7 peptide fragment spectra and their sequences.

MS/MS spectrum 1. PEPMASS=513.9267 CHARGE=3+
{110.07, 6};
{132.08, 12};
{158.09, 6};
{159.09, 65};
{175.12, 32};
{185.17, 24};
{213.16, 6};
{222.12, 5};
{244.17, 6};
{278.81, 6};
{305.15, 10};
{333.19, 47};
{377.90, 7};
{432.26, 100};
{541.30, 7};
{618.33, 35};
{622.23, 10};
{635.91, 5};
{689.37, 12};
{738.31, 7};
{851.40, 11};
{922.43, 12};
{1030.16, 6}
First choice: IVQHSNGDAWVSAR (fairly confident)
Protein's organism: Verticillium dahliae
Stretches of unproven order: I1-V2, Q3-D8, S12-A13
Peaks accounted for:
{110.07, 6} <H immonium>;
{132.08, 12} <unassigned>;
{158.09, 6} <y1-NH3>;
{159.09, 65} <W immonium>;
{175.12, 32} <y1>;
{185.17, 24} <a2>;
{213.16, 6} <b2>;
{222.12, 5} <unassigned>;
{244.17, 6} <unassigned>;
{278.81, 6} <unassigned>;
{305.15, 10} <unassigned>;
{333.19, 47} <y3>;
{377.90, 7} <unassigned>;
{432.26, 100} <y4>;
{541.30, 7} <unassigned>;
{618.33, 35} <y5>;
{622.23, 10} <unassigned>;
{635.91, 5} <unassigned>;
{689.37, 12} <y6>;
{738.31, 7} <unassigned>;
{851.40, 11} <b8>;
{922.43, 12} <b9>;
{1030.16, 6} <unassigned>

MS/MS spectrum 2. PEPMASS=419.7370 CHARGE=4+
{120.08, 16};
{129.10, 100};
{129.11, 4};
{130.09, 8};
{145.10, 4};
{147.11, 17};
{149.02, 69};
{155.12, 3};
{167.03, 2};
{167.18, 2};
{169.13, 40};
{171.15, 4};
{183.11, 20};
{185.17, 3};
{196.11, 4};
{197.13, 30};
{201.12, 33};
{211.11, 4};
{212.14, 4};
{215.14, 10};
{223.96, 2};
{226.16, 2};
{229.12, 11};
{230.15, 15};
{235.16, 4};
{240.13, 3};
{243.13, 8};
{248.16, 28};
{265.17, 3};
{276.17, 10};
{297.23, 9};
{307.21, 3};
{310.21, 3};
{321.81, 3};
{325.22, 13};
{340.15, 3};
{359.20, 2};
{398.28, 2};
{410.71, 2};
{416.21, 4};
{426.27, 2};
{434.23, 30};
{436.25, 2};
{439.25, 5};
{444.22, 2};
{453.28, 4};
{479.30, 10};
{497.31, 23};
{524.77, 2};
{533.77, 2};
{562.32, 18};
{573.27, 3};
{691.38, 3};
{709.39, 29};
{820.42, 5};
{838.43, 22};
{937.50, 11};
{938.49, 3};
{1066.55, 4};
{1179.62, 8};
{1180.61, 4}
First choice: ATKPVIEVEFKGETK (confident)
Protein's organism: Verticillium dahliae
Stretches of unproven order: A1-V5, G12-E13
Peaks accounted for:
{120.08, 16} <F immonium>;
{129.10, 100} <y1-H2O>;
{129.11, 4} <unassigned>;
{130.09, 8} <y1-NH3>;
{145.10, 4} <a2>;
{147.11, 17} <y1>;
{149.02, 69} <unassigned>;
{155.12, 3} <unassigned>;
{167.03, 2} <unassigned>;
{167.18, 2} <unassigned>;
{169.13, 40} <unassigned>;
{171.15, 4} <unassigned>;
{183.11, 20} <unassigned>;
{185.17, 3} <unassigned>;
{196.11, 4} <unassigned>;
{197.13, 30} <unassigned>;
{201.12, 33} <unassigned>;
{211.11, 4} <unassigned>;
{212.14, 4} <unassigned>;
{215.14, 10} <unassigned>;
{223.96, 2} <unassigned>;
{226.16, 2} <unassigned>;
{229.12, 11} <unassigned>;
{230.15, 15} <y2-H2O>;
{235.16, 4} <unassigned>;
{240.13, 3} <unassigned>;
{243.13, 8} <unassigned>;
{248.16, 28} <y2>;
{265.17, 3} <unassigned>;
{276.17, 10} <unassigned>;
{297.23, 9} <unassigned>;
{307.21, 3} <unassigned>;
{310.21, 3} <PVI internal>;
{321.81, 3} <unassigned>;
{325.22, 13} <KPV internal>;
{340.15, 3} <unassigned>;
{359.20, 2} <y3-H2O>;
{398.28, 2} <unassigned>;
{410.71, 2} <y7-H2O++>;
{416.21, 4} <y4-H2O>;
{426.27, 2} <TKPV internal>;
{434.23, 30} <y4>;
{436.25, 2} <unassigned>;
{439.25, 5} <PVIE internal>;
{444.22, 2} <unassigned>;
{453.28, 4} <unassigned>;
{479.30, 10} <b5-H2O>;
{497.31, 23} <b5>;
{524.77, 2} <y9-H2O++>;
{533.77, 2} <y9++>;
{562.32, 18} <y5>;
{573.27, 3} <unassigned>;
{691.38, 3} <y6-H2O>;
{709.39, 29} <y6>;
{820.42, 5} <y7-H2O>;
{838.43, 22} <y7>;
{937.50, 11} <y8>;
{938.49, 3} <unassigned>;
{1066.55, 4} <y9>;
{1179.62, 8} <y10>;
{1180.61, 4} <unassigned>

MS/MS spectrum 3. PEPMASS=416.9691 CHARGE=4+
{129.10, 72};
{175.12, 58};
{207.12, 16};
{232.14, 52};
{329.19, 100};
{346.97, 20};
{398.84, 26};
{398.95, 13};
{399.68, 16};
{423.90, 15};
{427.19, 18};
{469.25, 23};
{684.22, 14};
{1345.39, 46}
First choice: NKDTC[+57.0215]PHIIVGTPGR (fairly confident)
Stretches of unproven order: N1-H7, I8-T12
Peaks accounted for:
{129.10, 72} <unassigned>;
{175.12, 58} <y1>;
{207.12, 16} <unassigned>;
{232.14, 52} <y2>;
{329.19, 100} <y3>;
{346.97, 20} <unassigned>;
{398.84, 26} <unassigned>;
{398.95, 13} <unassigned>;
{399.68, 16} <unassigned>;
{423.90, 15} <unassigned>;
{427.19, 18} <b7++>;
{469.25, 23} <y5-H2O>;
{684.22, 14} <unassigned>;
{1345.39, 46} <unassigned>

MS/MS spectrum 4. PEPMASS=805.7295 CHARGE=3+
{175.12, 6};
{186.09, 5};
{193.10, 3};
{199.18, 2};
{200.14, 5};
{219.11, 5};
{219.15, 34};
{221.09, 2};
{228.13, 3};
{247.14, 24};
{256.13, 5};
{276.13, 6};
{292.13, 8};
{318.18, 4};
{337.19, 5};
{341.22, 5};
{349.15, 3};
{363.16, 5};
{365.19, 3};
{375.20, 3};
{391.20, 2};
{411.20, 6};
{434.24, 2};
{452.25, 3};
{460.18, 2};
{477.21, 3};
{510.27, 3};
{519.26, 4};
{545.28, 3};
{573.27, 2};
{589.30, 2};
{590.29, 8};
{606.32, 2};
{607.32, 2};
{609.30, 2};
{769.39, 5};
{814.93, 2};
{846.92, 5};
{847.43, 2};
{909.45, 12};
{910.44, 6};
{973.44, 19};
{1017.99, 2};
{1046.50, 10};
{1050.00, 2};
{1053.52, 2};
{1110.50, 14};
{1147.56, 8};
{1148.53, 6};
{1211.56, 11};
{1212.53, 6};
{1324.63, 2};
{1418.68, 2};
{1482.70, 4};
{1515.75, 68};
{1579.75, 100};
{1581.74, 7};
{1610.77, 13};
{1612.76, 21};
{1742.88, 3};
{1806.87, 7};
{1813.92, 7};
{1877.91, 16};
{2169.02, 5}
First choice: VFAGYANLPGTITHGM[+15.9949]YSSASVR (confident)
Stretches of unproven order: V1-F2, G10-T11, G15-M16, S18-V22
Peaks accounted for:
{175.12, 6} <y1>;
{186.09, 5} <AN internal>;
{193.10, 3} <GY-CO internal>;
{199.18, 2} <unassigned>;
{200.14, 5} <NL-CO internal>;
{219.11, 5} <FA internal>;
{219.15, 34} <a2>;
{221.09, 2} <GY internal>;
{228.13, 3} <NL internal>;
{247.14, 24} <b2>;
{256.13, 5} <PGT internal>;
{276.13, 6} <FAG internal>;
{292.13, 8} <AGY internal>;
{318.18, 4} <b3>;
{337.19, 5} <unassigned>;
{341.22, 5} <unassigned>;
{349.15, 3} <YAN internal>;
{363.16, 5} <AGYA internal>;
{365.19, 3} <unassigned>;
{375.20, 3} <b4>;
{391.20, 2} <unassigned>;
{411.20, 6} <unassigned>;
{434.24, 2} <unassigned>;
{452.25, 3} <unassigned>;
{460.18, 2} <unassigned>;
{477.21, 3} <unassigned>;
{510.27, 3} <unassigned>;
{519.26, 4} <unassigned>;
{545.28, 3} <unassigned>;
{573.27, 2} <unassigned>;
{589.30, 2} <y6-NH3>;
{590.29, 8} <unassigned>;
{606.32, 2} <y6>;
{607.32, 2} <PGTITH internal>;
{609.30, 2} <b6>;
{769.39, 5} <y7>;
{814.93, 2} <y16-CH4SO++>;
{846.92, 5} <y16++>;
{847.43, 2} <unassigned>;
{909.45, 12} <y9-CH4SO>;
{910.44, 6} <unassigned>;
{973.44, 19} <y9>;
{1017.99, 2} <unassigned>;
{1046.50, 10} <y10-CH4SO>;
{1050.00, 2} <unassigned>;
{1053.52, 2} <unassigned>;
{1110.50, 14} <y10>;
{1147.56, 8} <unassigned>;
{1148.53, 6} <unassigned>;
{1211.56, 11} <y11>;
{1212.53, 6} <unassigned>;
{1324.63, 2} <y12>;
{1418.68, 2} <unassigned>;
{1482.70, 4} <y14>;
{1515.75, 68} <y15-CH4SO>;
{1579.75, 100} <y15>;
{1581.74, 7} <unassigned>;
{1610.77, 13} <unassigned>;
{1612.76, 21} <unassigned>;
{1742.88, 3} <y17-CH4SO>;
{1806.87, 7} <y17>;
{1813.92, 7} <y18-CH4SO>;
{1877.91, 16} <y18>;
{2169.02, 5} <y21>

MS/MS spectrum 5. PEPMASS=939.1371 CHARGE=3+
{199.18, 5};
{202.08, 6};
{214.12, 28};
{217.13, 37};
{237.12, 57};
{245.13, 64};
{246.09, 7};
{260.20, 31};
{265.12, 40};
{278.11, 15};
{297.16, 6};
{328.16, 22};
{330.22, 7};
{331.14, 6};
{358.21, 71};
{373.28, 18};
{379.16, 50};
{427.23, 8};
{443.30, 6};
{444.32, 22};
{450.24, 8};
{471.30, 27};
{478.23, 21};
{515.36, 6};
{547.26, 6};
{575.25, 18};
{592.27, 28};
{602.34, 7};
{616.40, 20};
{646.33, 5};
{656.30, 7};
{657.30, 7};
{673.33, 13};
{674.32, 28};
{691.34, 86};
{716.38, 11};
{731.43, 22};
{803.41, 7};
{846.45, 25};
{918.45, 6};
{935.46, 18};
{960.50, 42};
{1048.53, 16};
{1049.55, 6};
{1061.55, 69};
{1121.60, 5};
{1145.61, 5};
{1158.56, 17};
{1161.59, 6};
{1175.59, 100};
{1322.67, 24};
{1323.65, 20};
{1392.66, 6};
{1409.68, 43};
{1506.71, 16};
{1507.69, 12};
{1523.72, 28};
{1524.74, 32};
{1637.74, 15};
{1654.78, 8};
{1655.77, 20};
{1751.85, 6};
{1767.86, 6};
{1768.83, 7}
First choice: TYNVNVPFILMNSFNTNDDTAAIIK (confident)
Stretches of unproven order: T1-Y2, P7-F8, I24-K25
Peaks accounted for:
{199.18, 5} <unassigned>;
{202.08, 6} <NS internal>;
{214.12, 28} <NV internal>;
{217.13, 37} <PF-CO internal>;
{237.12, 57} <a2>;
{245.13, 64} <PF internal>;
{246.09, 7} <MN internal>;
{260.20, 31} <y2>;
{265.12, 40} <b2>;
{278.11, 15} <YN internal>;
{297.16, 6} <unassigned>;
{328.16, 22} <NVN internal>;
{330.22, 7} <unassigned>;
{331.14, 6} <unassigned>;
{358.21, 71} <PFI internal>;
{373.28, 18} <y3>;
{379.16, 50} <b3>;
{427.23, 8} <unassigned>;
{443.30, 6} <unassigned>;
{444.32, 22} <y4>;
{450.24, 8} <a4>;
{471.30, 27} <PFIL internal>;
{478.23, 21} <b4>;
{515.36, 6} <y5>;
{547.26, 6} <unassigned>;
{575.25, 18} <b5-NH3>;
{592.27, 28} <b5>;
{602.34, 7} <PFILM internal>;
{616.40, 20} <y6>;
{646.33, 5} <unassigned>;
{656.30, 7} <unassigned>;
{657.30, 7} <unassigned>;
{673.33, 13} <b6-H2O>;
{674.32, 28} <b6-NH3>;
{691.34, 86} <b6>;
{716.38, 11} <PFILMN internal>;
{731.43, 22} <y7>;
{803.41, 7} <unassigned>;
{846.45, 25} <y8>;
{918.45, 6} <b8-NH3>;
{935.46, 18} <b8>;
{960.50, 42} <y9>;
{1048.53, 16} <unassigned>;
{1049.55, 6} <unassigned>;
{1061.55, 69} <y10>;
{1121.60, 5} <unassigned>;
{1145.61, 5} <unassigned>;
{1158.56, 17} <y11-NH3>;
{1161.59, 6} <unassigned>;
{1175.59, 100} <y11>;
{1322.67, 24} <y12>;
{1323.65, 20} <unassigned>;
{1392.66, 6} <y13-NH3>;
{1409.68, 43} <y13>;
{1506.71, 16} <y14-NH3>;
{1507.69, 12} <unassigned>;
{1523.72, 28} <y14>;
{1524.74, 32} <unassigned>;
{1637.74, 15} <y15-NH3>;
{1654.78, 8} <y15>;
{1655.77, 20} <unassigned>;
{1751.85, 6} <unassigned>;
{1767.86, 6} <y16>;
{1768.83, 7} <unassigned>

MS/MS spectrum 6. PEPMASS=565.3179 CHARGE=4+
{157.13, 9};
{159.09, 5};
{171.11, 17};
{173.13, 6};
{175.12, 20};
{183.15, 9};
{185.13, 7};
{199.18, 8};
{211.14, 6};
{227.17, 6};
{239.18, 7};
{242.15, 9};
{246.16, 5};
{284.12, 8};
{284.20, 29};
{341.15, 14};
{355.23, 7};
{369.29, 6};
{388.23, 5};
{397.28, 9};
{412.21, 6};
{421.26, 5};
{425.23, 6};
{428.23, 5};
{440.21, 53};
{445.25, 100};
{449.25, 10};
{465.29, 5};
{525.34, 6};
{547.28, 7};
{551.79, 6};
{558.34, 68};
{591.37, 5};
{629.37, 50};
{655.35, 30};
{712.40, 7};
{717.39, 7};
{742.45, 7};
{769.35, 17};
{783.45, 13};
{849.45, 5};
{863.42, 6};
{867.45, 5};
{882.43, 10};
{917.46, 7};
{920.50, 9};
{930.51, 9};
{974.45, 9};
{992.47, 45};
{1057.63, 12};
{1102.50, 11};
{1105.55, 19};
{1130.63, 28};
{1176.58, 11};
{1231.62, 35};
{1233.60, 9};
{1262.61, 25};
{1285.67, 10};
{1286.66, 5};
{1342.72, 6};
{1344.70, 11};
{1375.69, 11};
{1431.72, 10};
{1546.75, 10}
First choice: VAILQPTLHPTSEELAIGNVR (confident)
Protein's organism: Verticillium dahliae
Stretches of unproven order: V1-A2, P6-H9, P10-E14, N19-V20
Peaks accounted for:
{157.13, 9} <unassigned>;
{159.09, 5} <unassigned>;
{171.11, 17} <b2>;
{173.13, 6} <unassigned>;
{175.12, 20} <y1>;
{183.15, 9} <unassigned>;
{185.13, 7} <unassigned>;
{199.18, 8} <unassigned>;
{211.14, 6} <unassigned>;
{227.17, 6} <unassigned>;
{239.18, 7} <unassigned>;
{242.15, 9} <AIG internal>;
{246.16, 5} <unassigned>;
{284.12, 8} <unassigned>;
{284.20, 29} <b3>;
{341.15, 14} <unassigned>;
{355.23, 7} <ILQ internal>;
{369.29, 6} <a4>;
{388.23, 5} <y3>;
{397.28, 9} <b4>;
{412.21, 6} <unassigned>;
{421.26, 5} <unassigned>;
{425.23, 6} <unassigned>;
{428.23, 5} <y4-NH3>;
{440.21, 53} <unassigned>;
{445.25, 100} <y4>;
{449.25, 10} <PTLH internal>;
{465.29, 5} <unassigned>;
{525.34, 6} <b5>;
{547.28, 7} <unassigned>;
{551.79, 6} <unassigned>;
{558.34, 68} <y5>;
{591.37, 5} <unassigned>;
{629.37, 50} <y6>;
{655.35, 30} <unassigned>;
{712.40, 7} <unassigned>;
{717.39, 7} <unassigned>;
{742.45, 7} <y7>;
{769.35, 17} <unassigned>;
{783.45, 13} <unassigned>;
{849.45, 5} <unassigned>;
{863.42, 6} <unassigned>;
{867.45, 5} <unassigned>;
{882.43, 10} <unassigned>;
{917.46, 7} <unassigned>;
{920.50, 9} <unassigned>;
{930.51, 9} <unassigned>;
{974.45, 9} <unassigned>;
{992.47, 45} <unassigned>;
{1057.63, 12} <unassigned>;
{1102.50, 11} <unassigned>;
{1105.55, 19} <unassigned>;
{1130.63, 28} <unassigned>;
{1176.58, 11} <unassigned>;
{1231.62, 35} <unassigned>;
{1233.60, 9} <unassigned>;
{1262.61, 25} <unassigned>;
{1285.67, 10} <y12>;
{1286.66, 5} <unassigned>;
{1342.72, 6} <unassigned>;
{1344.70, 11} <unassigned>;
{1375.69, 11} <unassigned>;
{1431.72, 10} <unassigned>;
{1546.75, 10} <unassigned>

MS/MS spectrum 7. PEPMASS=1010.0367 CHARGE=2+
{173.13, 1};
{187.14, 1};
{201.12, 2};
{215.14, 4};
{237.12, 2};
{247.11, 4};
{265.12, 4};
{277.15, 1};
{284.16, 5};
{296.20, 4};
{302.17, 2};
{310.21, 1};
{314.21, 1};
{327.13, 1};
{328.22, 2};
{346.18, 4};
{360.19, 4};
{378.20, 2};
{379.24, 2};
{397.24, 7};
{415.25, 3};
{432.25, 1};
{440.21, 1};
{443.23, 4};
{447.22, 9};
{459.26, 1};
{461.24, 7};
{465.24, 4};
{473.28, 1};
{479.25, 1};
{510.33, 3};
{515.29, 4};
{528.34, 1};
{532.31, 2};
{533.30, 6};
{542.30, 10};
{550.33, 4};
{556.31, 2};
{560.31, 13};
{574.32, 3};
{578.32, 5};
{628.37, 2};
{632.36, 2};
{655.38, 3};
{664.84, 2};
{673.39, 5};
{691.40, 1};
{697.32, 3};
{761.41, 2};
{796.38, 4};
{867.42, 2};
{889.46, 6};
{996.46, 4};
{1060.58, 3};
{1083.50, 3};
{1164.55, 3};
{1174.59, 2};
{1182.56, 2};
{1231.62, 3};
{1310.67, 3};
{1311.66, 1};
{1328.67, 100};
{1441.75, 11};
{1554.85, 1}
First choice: YTVTLIPGDGIGAEVAESVK (confident)
Protein's organism: Verticillium dahliae
Stretches of unproven order: Y1-T2, V3-T4, D9-I11, G12-A13, A16-K20
Peaks accounted for:
{173.13, 1} <TV-CO internal>;
{187.14, 1} <TL-CO internal>;
{201.12, 2} <TV internal>;
{215.14, 4} <TL internal>;
{237.12, 2} <a2>;
{247.11, 4} <b2-H2O>;
{265.12, 4} <b2>;
{277.15, 1} <unassigned>;
{284.16, 5} <TVT-H2O internal>;
{296.20, 4} <VTL-H2O internal>;
{302.17, 2} <TVT internal>;
{310.21, 1} <TLI-H2O internal>;
{314.21, 1} <VTL internal>;
{327.13, 1} <PGDG internal>;
{328.22, 2} <TLI internal>;
{346.18, 4} <b3-H2O>;
{360.19, 4} <unassigned>;
{378.20, 2} <unassigned>;
{379.24, 2} <unassigned>;
{397.24, 7} <unassigned>;
{415.25, 3} <TVTL internal>;
{432.25, 1} <unassigned>;
{440.21, 1} <PGDGI internal>;
{443.23, 4} <unassigned>;
{447.22, 9} <b4-H2O>;
{459.26, 1} <unassigned>;
{461.24, 7} <unassigned>;
{465.24, 4} <b4>;
{473.28, 1} <unassigned>;
{479.25, 1} <unassigned>;
{510.33, 3} <unassigned>;
{515.29, 4} <y5-H2O>;
{528.34, 1} <unassigned>;
{532.31, 2} <unassigned>;
{533.30, 6} <y5>;
{542.30, 10} <unassigned>;
{550.33, 4} <a5>;
{556.31, 2} <unassigned>;
{560.31, 13} <b5-H2O>;
{574.32, 3} <unassigned>;
{578.32, 5} <b5>;
{628.37, 2} <unassigned>;
{632.36, 2} <y6>;
{655.38, 3} <unassigned>;
{664.84, 2} <y14++>;
{673.39, 5} <b6-H2O>;
{691.40, 1} <b6>;
{697.32, 3} <unassigned>;
{761.41, 2} <y7>;
{796.38, 4} <unassigned>;
{867.42, 2} <unassigned>;
{889.46, 6} <y9>;
{996.46, 4} <unassigned>;
{1060.58, 3} <unassigned>;
{1083.50, 3} <unassigned>;
{1164.55, 3} <unassigned>;
{1174.59, 2} <y12>;
{1182.56, 2} <unassigned>;
{1231.62, 3} <y13>;
{1310.67, 3} <y14-H2O>;
{1311.66, 1} <y14-NH3>;
{1328.67, 100} <y14>;
{1441.75, 11} <y15>;
{1554.85, 1} <y16>

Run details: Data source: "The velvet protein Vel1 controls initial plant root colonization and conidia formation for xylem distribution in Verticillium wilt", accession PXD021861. Sample origin: Verticillium dahliae JR2. Digestion of the proteins employed trypsin. These spectra were measured on Q Exactive HF. Note that fragments of known charge are reported as if singly charged.